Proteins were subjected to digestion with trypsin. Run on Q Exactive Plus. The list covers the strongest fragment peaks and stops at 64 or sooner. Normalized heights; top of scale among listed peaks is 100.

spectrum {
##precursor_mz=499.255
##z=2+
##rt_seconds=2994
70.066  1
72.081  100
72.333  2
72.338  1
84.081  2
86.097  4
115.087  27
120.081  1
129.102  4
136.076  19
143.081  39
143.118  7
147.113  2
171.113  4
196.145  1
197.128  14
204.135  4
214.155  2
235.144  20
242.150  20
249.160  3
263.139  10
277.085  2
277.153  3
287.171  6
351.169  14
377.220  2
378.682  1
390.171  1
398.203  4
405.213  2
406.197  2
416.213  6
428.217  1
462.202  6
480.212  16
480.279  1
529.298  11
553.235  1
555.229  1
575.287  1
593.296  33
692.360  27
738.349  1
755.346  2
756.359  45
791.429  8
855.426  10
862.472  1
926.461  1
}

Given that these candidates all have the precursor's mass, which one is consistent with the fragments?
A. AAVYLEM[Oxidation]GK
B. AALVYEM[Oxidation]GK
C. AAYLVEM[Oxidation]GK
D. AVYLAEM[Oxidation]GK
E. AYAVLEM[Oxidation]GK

The peptide is AAVYLEM[Oxidation]GK (A). Matching the b and y ions to the spectrum gives 13 for A, 8 for B, 9 for C, 6 for D and 8 for E.

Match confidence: 0.99
Explained peaks:
Imm-V	72.08
Imm-K-NH3	84.08
Imm-L/I	86.10
a_2	115.09
y_1-H2O	129.10
Imm-Y	136.08
b_2	143.08
AV-CO internal	143.12
y_1	147.11
AV internal	171.11
y_2	204.14
a_3	214.16
VY-CO internal	235.14
b_3	242.15
YL-CO internal	249.16
VY internal	263.14
EM[Oxidation] internal	277.09
YL internal	277.15
y_3-CH4SO	287.17
y_3	351.17
a_4	377.22
y_6++	378.68
LEM[Oxidation] internal	390.17
b_4	405.21
YLE internal	406.20
y_4-CH4SO	416.21
y_7++	428.22
y_4-H2O	462.20
y_4	480.21
y_5-CH4SO	529.30
YLEM[Oxidation] internal	553.24
y_5-H2O	575.29
y_5	593.30
y_6-CH4SO	692.36
y_6-H2O	738.35
y_6	756.36
y_7-CH4SO	791.43
y_7	855.43
y_8-CH4SO	862.47
y_8	926.46